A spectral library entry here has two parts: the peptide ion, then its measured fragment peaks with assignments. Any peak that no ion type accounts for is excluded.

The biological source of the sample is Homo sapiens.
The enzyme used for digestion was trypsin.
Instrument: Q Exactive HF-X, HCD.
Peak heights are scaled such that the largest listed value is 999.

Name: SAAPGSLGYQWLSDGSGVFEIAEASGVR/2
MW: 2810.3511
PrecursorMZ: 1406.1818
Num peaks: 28
242.112 232 PGS internal
331.208 247 y3
355.197 182 PGSL internal
412.216 105 PGSLG internal
418.239 389 y4
489.279 533 y5
566.293 241 b7-H2O
575.278 213 PGSLGY internal
584.305 177 b7
618.320 362 y6
623.326 86 b8-H2O
641.320 104 b8
689.357 669 y7
802.433 346 y8
804.383 126 b9
931.470 256 y9
932.462 260 b10
1078.542 532 y10
1118.524 130 b11
1234.627 303 y12
1282.605 145 y25-H2O++
1291.630 764 y25++
1378.688 820 y14
1580.757 999 y16
1693.833 599 y17
1879.929 522 y18
2007.951 220 y19
2228.039 294 y21
Match probability: 0.99

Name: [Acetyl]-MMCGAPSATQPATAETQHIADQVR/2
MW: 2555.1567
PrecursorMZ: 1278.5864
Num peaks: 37
238.117 100 APS-H2O internal
256.127 90 APS internal
274.184 52 y2
292.076 129 MCG internal
305.096 124 b2
357.175 211 PSAT internal
363.112 42 MCGA internal
402.245 330 y3
408.105 113 b3
465.129 845 b4
485.232 344 PSATQ internal
517.267 93 y4
536.165 583 b5
588.310 291 y5
701.386 117 y6
768.883 153 y14++
773.257 45 b8-H2O
824.404 72 y15-NH3++
824.904 84 y15-NH3++ isotope
838.443 178 y7
883.446 50 y16++
966.505 51 y8
1002.496 112 y19-NH3++
1011.002 500 y19++
1046.510 63 y20++
1067.546 175 y9
1196.592 101 y10
1267.619 124 y11
1269.583 115 prec-H2O++
1270.064 150 prec-NH3++
1368.661 183 y12
1519.713 63 y14-NH3
1536.768 999 y14
1647.782 64 y15-NH3
1765.896 198 y16
1968.882 51 b19
2020.999 313 y19
Match probability: 0.99